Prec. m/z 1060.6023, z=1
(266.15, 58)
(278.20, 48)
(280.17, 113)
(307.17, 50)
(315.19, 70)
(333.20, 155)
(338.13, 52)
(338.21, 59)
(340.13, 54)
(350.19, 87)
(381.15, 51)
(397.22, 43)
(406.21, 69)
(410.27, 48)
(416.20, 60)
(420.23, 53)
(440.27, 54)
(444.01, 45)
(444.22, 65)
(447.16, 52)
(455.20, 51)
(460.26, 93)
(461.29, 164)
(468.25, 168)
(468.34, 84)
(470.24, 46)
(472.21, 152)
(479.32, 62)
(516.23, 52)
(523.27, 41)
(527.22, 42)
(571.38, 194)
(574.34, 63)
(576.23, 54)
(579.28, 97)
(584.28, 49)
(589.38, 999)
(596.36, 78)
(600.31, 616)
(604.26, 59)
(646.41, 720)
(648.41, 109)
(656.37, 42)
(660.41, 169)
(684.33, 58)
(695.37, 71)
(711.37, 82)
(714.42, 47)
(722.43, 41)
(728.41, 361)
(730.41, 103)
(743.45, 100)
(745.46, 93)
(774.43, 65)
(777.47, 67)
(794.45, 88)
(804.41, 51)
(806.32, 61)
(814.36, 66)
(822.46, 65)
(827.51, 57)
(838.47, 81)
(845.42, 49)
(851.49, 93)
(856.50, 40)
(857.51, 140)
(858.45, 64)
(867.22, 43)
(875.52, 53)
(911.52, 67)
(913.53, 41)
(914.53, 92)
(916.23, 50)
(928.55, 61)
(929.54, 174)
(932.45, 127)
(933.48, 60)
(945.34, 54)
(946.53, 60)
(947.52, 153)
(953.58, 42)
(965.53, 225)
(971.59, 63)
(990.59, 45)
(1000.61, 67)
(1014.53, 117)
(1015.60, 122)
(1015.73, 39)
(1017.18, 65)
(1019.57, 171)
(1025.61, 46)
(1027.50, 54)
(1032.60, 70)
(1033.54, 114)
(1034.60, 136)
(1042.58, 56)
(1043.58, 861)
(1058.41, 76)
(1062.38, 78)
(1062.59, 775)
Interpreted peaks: 472.21 -> y5 | 600.31 -> y6 +K | 728.41 -> y7 +K | 856.50 -> y8 +K | 913.53 -> y9 +G | 333.20 -> b3 +FGK | 461.29 -> b4 +K | 589.38 -> b5 +K | 646.41 -> b6 +G | 743.45 -> b7 +P | 857.51 -> b8 +N | 928.55 -> b9 +A | 455.20 -> y5-NH3 | 711.37 -> y7-NH3 | 571.38 -> b5-H2O | 911.52 -> b9-NH3 | 1042.58 -> parent-H2O | 1043.58 -> parent-NH3 | 397.22 -> KGPN internal
Sequence: FGKKKGPNAN, probability 0.99
Theoretical neutral mass: 1059.5825 Da | Precursor error: +11.8 ppm | Backbone bonds with an ion: 9 of 9 | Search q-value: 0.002 | Species: Homo sapiens | Neutral mass: 1059.595 Da

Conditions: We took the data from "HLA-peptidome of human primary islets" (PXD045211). The sample originates from Homo sapiens. Recorded for this sample: material: pancreatic islets; clinical group: non-diabetic donor; treatment: none (untreated); extract: HLA class I-bound peptides (W6/32 immunoprecipitation). Keep in mind that nobody digested this sample with a protease before measuring it. The spectra were recorded on timsTOF SCP.